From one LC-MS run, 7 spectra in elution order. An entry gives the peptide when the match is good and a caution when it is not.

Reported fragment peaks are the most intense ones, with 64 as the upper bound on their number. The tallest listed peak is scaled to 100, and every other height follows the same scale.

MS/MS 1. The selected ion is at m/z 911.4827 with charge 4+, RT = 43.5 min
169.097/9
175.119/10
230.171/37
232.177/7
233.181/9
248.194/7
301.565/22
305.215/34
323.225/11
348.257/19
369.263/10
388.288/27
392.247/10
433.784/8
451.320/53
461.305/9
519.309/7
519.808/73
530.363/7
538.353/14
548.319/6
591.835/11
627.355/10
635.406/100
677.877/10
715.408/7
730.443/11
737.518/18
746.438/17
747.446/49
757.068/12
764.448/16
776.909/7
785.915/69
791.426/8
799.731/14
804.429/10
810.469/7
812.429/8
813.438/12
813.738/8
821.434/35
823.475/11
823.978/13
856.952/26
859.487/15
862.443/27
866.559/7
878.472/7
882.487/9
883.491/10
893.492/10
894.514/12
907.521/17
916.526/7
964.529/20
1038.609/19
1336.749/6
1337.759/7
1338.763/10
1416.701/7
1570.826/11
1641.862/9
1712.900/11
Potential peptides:
- [+304.2071]-K[+304.2071]EGDGSATTDAAPATS[+79.9663]PK[+304.2071]AEEPSK[+304.2071] at M+1 - 85%
- [+304.2071]-K[+304.2071]EGDGSATTDAAPAT[+79.9663]SPK[+304.2071]AEEPSK[+304.2071] at M+1 - 10%
The doubt is over which residue is modified.
Mods: a TMTpro tag on the N-terminus, a TMTpro tag on K1, phosphorylation on S16, a TMTpro tag on K18 and a TMTpro tag on K24
Chemical formula: C128[13C]28H258N31[15N]8O56P
Ions assigned (first sequence): 169.10 -> int(AP), 305.22 -> intact tag, 369.26 -> b_1(2+), 433.78 -> b_2(2+), 451.32 -> y_1, 519.81 -> b_4(2+), 530.36 -> int(PK[+304.2071]), 538.35 -> y_2, 548.32 -> b_5(2+), 591.84 -> b_6(2+), 627.36 -> b_7(2+), 635.41 -> y_3, 677.88 -> b_8(2+), 730.44 -> int(PK[+304.2071]AE), 737.52 -> b_1, 746.44 -> y_4-H2O, 747.45 -> y_8(2+), 764.45 -> y_4, 776.91 -> b_10-H2O(2+), 785.92 -> b_10(2+), 812.43 -> b_11-H2O(2+), 821.43 -> b_11(2+), 856.95 -> b_12(2+), 859.49 -> int(PK[+304.2071]AEE), 866.56 -> b_2, 893.49 -> y_5, 916.53 -> y_12-H3PO4(2+), 964.53 -> y_6, 1038.61 -> b_4, 1336.75 -> b_8-H2O, 1337.76 -> b_8-H2O isotope, 1338.76 -> b_8-H2O 2nd isotope, 1570.83 -> b_10, 1641.86 -> b_11, 1712.90 -> b_12

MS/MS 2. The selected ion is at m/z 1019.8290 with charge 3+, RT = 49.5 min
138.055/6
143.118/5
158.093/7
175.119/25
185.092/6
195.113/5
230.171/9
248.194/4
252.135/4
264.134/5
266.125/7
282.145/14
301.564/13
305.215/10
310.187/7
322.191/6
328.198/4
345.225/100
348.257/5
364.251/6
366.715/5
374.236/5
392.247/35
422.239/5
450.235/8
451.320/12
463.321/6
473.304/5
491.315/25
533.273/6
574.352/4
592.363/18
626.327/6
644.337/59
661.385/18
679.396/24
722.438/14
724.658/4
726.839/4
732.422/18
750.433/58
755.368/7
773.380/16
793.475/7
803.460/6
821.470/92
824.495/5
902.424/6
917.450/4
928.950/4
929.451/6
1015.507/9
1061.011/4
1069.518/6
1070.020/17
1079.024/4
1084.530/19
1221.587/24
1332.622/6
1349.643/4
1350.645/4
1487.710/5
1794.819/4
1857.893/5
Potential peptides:
- [+304.2071]-SVTSAAPPS[+79.9663]PATTHQHSLEEPSN[+0.9840]GIR at M+1 - 90%
Mods: a TMTpro tag on the N-terminus, phosphorylation on S9 and deamidation on N23
Chemical formula: C120[13C]7H204N35[15N]2O48P
Ions assigned: 158.09 -> y_1-NH3, 175.12 -> y_1, 185.09 -> int(PS), 195.11 -> int(PP), 266.13 -> int(HQ), 305.22 -> intact tag, 328.20 -> y_3-NH3, 345.23 -> y_3, 364.25 -> a_1, 392.25 -> b_1, 463.32 -> a_2, 473.30 -> b_2-H2O, 491.32 -> b_2, 574.35 -> b_3-H2O, 592.36 -> b_3, 626.33 -> y_6-H2O, 644.34 -> y_6, 661.39 -> b_4-H2O, 679.40 -> b_4, 722.44 -> a_5, 732.42 -> b_5-H2O, 750.43 -> b_5, 755.37 -> y_7-H2O, 773.38 -> y_7, 793.48 -> a_6, 803.46 -> b_6-H2O, 821.47 -> b_6, 902.42 -> y_8, 928.95 -> y_17-H2O(2+), 929.45 -> y_17-H2O(2+) isotope, 1015.51 -> y_9, 1069.52 -> b_18-NH3(2+), 1070.02 -> b_18-NH3(2+) isotope, 1084.53 -> y_10-H2O, 1221.59 -> y_11-H2O, 1349.64 -> y_12-H2O, 1350.65 -> y_12-H2O isotope

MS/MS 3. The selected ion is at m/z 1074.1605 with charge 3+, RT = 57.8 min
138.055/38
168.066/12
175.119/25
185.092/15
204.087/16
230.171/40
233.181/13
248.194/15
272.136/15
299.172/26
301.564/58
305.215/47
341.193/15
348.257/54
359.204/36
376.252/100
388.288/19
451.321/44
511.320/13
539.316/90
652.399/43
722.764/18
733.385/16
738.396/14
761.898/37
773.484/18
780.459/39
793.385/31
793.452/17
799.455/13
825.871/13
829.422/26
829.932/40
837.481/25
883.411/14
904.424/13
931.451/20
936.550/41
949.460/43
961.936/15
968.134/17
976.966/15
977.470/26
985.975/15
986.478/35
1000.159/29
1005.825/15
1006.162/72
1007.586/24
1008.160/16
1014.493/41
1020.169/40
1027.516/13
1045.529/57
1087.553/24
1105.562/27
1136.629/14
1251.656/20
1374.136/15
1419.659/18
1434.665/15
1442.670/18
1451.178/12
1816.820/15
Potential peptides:
- [+304.2071]-AYLQGVAEDRDY[+79.9663]M[+15.9949]SDSEVSSTRPSR at M+1 - 25%
- [+304.2071]-AYLQGVAEDRDYM[+15.9949]SDSEVSS[+79.9663]TRPSR at M+1 - 20%
- [+304.2071]-AYLQGVAEDRDYM[+15.9949]SDSEVS[+79.9663]STRPSR at M+1 - 15%
- [+304.2071]-AYLQGVAEDRDYM[+15.9949]S[+79.9663]DSEVSSTRPSR at M+1 - 15%
- none of these - 25%
The doubt is over which residue is modified.
Ions assigned (first sequence): 175.12 -> y_1, 299.17 -> int(LQG), 305.22 -> intact tag, 341.19 -> y_3-H2O, 348.26 -> a_1, 359.20 -> y_3, 376.25 -> b_1, 511.32 -> a_2, 539.32 -> b_2, 652.40 -> b_3, 761.90 -> b_11(2+), 780.46 -> b_4, 837.48 -> b_5, 883.41 -> b_12(2+), 936.55 -> b_6, 1007.59 -> b_7, 1087.55 -> y_10-H2O, 1105.56 -> y_10, 1136.63 -> b_8, 1251.66 -> b_9

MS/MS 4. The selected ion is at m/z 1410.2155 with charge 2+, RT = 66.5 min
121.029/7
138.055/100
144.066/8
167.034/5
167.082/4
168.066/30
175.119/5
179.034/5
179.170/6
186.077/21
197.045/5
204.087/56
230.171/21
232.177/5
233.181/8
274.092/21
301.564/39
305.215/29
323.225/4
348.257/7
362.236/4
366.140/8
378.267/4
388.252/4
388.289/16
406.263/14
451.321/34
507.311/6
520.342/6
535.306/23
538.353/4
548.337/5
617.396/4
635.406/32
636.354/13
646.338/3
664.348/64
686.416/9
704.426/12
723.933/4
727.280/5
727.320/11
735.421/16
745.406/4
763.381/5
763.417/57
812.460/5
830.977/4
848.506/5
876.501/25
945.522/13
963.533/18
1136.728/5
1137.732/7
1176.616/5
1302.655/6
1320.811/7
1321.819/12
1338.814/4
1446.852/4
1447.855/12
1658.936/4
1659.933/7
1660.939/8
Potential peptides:
- [+304.2071]-TEEVLSPDGS[+79.9663]PSK[+304.2071]S[+79.9663]PSK[+304.2071] at M+2 - 85%
- [+304.2071]-TEEVLS[+79.9663]PDGSPSK[+304.2071]S[+79.9663]PSK[+304.2071] at M+2 - 10%
The doubt is over which residue is modified.
Mods: a TMTpro tag on the N-terminus, phosphorylation on S10, a TMTpro tag on K13, phosphorylation on S14 and a TMTpro tag on K17
Chemical formula: C97[13C]21H198N22[15N]6O45P2
Ions assigned (first sequence): 305.22 -> intact tag, 378.27 -> a_1, 406.26 -> b_1, 451.32 -> y_1, 507.31 -> a_2, 520.34 -> y_2-H2O, 535.31 -> b_2, 538.35 -> y_2, 617.40 -> y_3-H2O, 635.41 -> y_3, 636.35 -> a_3, 646.34 -> b_3-H2O, 664.35 -> b_3, 704.43 -> y_4-H3PO4, 735.42 -> a_4, 745.41 -> b_4-H2O, 763.42 -> b_4, 848.51 -> a_5, 876.50 -> b_5, 945.52 -> b_6-H2O, 963.53 -> b_6, 1136.73 -> y_5-H3PO4, 1137.73 -> y_5-H3PO4 isotope, 1320.81 -> y_7-H3PO4, 1321.82 -> y_7-H3PO4 isotope

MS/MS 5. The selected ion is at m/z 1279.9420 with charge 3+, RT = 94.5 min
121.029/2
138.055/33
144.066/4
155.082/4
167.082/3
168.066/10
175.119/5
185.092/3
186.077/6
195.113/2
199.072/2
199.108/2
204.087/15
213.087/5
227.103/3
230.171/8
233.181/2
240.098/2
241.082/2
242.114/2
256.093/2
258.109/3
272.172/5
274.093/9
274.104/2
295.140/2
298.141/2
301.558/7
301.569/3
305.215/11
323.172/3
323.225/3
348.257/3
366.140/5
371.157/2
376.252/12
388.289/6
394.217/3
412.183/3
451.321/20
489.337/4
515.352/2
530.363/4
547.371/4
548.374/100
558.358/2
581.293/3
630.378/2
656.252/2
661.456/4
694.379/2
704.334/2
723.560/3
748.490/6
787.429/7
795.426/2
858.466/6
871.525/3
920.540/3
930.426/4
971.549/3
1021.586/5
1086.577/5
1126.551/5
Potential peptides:
- [+304.2071]-AIS[+79.9663]NDALDSSTPGSEGSSPDAQEDVTGDSLPK[+304.2071] at M+2 - 90%
Mods: a TMTpro tag on the N-terminus, phosphorylation on S3 and a TMTpro tag on K32
Chemical formula: C143[13C]14H254N37[15N]4O67P
Ions assigned: 155.08 -> int(PG), 167.08 -> int(SP-H2O), 185.09 -> int(SP), 199.11 -> int(TP), 213.09 -> int(PD), 240.10 -> int(QE-H2O), 242.11 -> int(PGS), 256.09 -> int(GSE-H2O), 258.11 -> int(QE), 274.10 -> int(GSE), 305.22 -> intact tag, 348.26 -> a_1, 371.16 -> int(PGSE), 376.25 -> b_1, 412.18 -> int(PDAQ), 451.32 -> y_1, 489.34 -> b_2, 530.36 -> y_2-H2O, 548.37 -> y_2, 558.36 -> b_3-H3PO4, 656.25 -> int(PDAQED), 661.46 -> y_3, 748.49 -> y_4, 787.43 -> b_5-H3PO4, 858.47 -> b_6-H3PO4, 920.54 -> y_6, 971.55 -> b_7-H3PO4, 1021.59 -> y_7, 1086.58 -> b_8-H3PO4

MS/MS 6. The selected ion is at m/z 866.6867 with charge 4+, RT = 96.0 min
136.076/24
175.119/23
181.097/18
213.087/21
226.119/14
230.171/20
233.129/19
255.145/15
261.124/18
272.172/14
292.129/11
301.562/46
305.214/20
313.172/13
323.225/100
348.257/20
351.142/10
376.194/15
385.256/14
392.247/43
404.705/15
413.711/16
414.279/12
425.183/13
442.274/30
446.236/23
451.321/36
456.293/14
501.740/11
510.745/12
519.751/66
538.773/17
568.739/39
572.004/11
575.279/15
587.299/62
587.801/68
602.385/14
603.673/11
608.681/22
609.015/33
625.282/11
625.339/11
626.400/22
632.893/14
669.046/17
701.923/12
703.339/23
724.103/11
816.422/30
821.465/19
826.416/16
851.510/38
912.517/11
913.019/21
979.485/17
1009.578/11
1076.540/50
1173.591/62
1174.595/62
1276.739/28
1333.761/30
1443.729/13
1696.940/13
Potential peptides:
- [+304.2071]-HGS[+79.9663]GSGGPDLVQYQPQHGPGLSAPQGLAPLR at M+1 - 65%
- [+304.2071]-HGS[+79.9663]GSGGPDLVQYQPQ[+0.9840]HGPGLSAPQGLAPLR - 10%
- [+304.2071]-HGSGS[+79.9663]GGPDLVQYQPQHGPGLSAPQGLAPLR at M+1 - 5%
- none of these - 20%
Ions assigned (first sequence): 136.08 -> immonium Y, 175.12 -> y_1, 305.21 -> intact tag, 313.17 -> b_4-H3PO4(2+), 385.26 -> y_3, 413.71 -> b_7-H3PO4(2+), 414.28 -> a_1, 425.18 -> b_6-H2O(2+), 442.27 -> b_1, 456.29 -> y_4, 519.75 -> b_9-H3PO4(2+), 568.74 -> b_9(2+), 625.28 -> b_10(2+), 625.34 -> b_4-H3PO4, 626.40 -> y_6, 826.42 -> b_7-H3PO4, 851.51 -> y_8, 1009.58 -> y_10, 1276.74 -> y_13, 1333.76 -> y_14

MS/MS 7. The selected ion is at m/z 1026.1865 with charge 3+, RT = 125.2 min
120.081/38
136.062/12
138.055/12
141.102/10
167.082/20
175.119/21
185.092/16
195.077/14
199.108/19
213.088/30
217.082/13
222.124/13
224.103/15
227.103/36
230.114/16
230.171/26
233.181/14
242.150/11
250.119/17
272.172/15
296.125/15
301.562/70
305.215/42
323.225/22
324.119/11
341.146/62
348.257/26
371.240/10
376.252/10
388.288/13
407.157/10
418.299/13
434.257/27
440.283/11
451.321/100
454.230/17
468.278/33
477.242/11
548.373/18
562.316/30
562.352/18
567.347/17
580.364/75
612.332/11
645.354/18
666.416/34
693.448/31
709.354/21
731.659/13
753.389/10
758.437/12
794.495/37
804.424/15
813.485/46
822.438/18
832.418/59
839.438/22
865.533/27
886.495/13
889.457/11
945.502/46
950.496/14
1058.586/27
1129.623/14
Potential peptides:
- [+304.2071]-EQM[+15.9949]IQGQDS[+79.9663]PEPDQLLATLEK[+304.2071] at M+2 - 95%
Mods: a TMTpro tag on the N-terminus, oxidation on M3, phosphorylation on S9 and a TMTpro tag on K21
Chemical formula: C116[13C]14H215N28[15N]4O48PS
Ions assigned: 305.22 -> intact tag, 341.15 -> int(PDQ), 434.26 -> b_1, 451.32 -> y_1, 454.23 -> int(PDQL), 562.32 -> b_2, 562.35 -> y_2-H2O, 580.36 -> y_2, 645.35 -> b_3-CH4SO, 693.45 -> y_3, 709.35 -> b_3, 758.44 -> b_4-CH4SO, 794.50 -> y_4, 804.42 -> b_4-H2O, 822.44 -> b_4, 865.53 -> y_5, 886.50 -> b_5-CH4SO, 950.50 -> b_5

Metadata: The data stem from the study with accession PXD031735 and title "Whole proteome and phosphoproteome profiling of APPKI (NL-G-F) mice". This one is from Mus musculus. Brains lysed, digested, labeled with 16 TMT tags and pooled; basic pH RP fractionation, 95% phosphopeptide enrichment and 5% whole proteome; nano-LC 2.5 h (proteome) or 4 h (phospho) gradient on Q Exactive HF. Experimental condition: material: brain. Cleaved with trypsin. Mass spectrometer: Q Exactive HF. Fragmentation method: HCD.